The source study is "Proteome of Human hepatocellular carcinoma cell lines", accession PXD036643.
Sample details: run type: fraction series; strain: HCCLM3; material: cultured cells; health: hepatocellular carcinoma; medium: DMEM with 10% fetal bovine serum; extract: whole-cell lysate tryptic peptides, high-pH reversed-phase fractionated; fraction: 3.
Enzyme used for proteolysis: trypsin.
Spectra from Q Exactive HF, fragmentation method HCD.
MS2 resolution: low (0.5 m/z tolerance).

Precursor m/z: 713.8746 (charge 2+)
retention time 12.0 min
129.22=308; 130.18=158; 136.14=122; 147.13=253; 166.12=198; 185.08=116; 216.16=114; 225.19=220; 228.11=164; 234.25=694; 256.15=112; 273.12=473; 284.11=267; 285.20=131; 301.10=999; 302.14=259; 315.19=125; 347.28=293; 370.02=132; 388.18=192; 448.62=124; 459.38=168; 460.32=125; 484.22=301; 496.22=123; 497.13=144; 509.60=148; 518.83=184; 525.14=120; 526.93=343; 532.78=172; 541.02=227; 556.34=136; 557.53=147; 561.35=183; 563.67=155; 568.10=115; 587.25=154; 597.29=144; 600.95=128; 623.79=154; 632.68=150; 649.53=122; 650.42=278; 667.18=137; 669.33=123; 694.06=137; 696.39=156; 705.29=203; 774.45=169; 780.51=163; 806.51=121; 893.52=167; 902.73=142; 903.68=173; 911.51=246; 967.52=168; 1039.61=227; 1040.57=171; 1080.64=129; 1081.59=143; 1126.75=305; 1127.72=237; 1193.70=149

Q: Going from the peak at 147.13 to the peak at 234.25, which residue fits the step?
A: The match is serine (S): gap 87.12, residue mass 87.03.

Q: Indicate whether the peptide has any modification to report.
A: Modifications to report: none.

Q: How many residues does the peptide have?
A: Its length is 12 residues.

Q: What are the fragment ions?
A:
y(1)	147.13
y(2)	234.25
y(3)	347.28
y(4)	460.32
y(7)	774.45
y(9)	1039.61
y(10)	1126.75
b(2)	301.10
b(3)	388.18
b(4)	525.14
b(8)	967.52
b(8)^2	484.22
b(9)	1080.64
b(10)	1193.70
y(1)-H2O	129.22
y(2)-H2O	216.16
a(2)	273.12
y(9)+i	1040.57
y(10)+i	1127.72

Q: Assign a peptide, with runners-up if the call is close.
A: YHSHKDQALLSK
Confidence in the match: 99%

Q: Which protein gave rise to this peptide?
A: E3 ubiquitin-protein ligase UBR4 (UBR4, Q5T4S7), residues 2539 to 2550.

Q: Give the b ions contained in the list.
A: b2, b3, b4, b8, b9 and b10.

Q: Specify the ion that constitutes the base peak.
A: The ion b(2) accounts for m/z 301.10: the first 2 residues (YH), charge 1+.